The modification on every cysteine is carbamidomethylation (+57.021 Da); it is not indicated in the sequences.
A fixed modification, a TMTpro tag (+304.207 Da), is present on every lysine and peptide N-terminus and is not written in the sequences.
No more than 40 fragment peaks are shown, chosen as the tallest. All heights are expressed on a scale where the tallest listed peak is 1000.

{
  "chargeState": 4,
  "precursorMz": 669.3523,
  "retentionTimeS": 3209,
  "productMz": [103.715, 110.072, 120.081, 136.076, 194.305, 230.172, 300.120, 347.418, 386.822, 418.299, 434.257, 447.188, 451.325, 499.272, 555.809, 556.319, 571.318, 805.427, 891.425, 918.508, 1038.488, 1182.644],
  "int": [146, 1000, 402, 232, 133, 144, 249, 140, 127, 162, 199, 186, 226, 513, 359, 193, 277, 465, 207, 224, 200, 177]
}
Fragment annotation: imm H at 110.072, b6²⁺ at 499.272, imm F at 120.081, b7²⁺ at 555.809, b2 at 571.318, imm Y at 136.076, y8 at 891.425, y9 at 1038.488, b1 at 434.257
Rank 1: EHPSLELLHLYFNELSSEGR - strong, 90%
Modifications: only the fixed ones
Chemical formula: C114[13C]7H185N29[15N]2O37
Theoretical neutral mass: 2673.3723 Da
Precursor mass error: +2.9 ppm
Intensity explained: 57%
Bonds covered: 6 of 19
Precursor neutral mass: 2673.380 Da

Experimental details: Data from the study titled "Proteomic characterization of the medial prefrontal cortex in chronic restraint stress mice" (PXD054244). In terms of species, the sample is from Mus musculus. The sample: material: medial prefrontal cortex. Protein cleavage by trypsin. The instrument in this experiment was Orbitrap Fusion Lumos.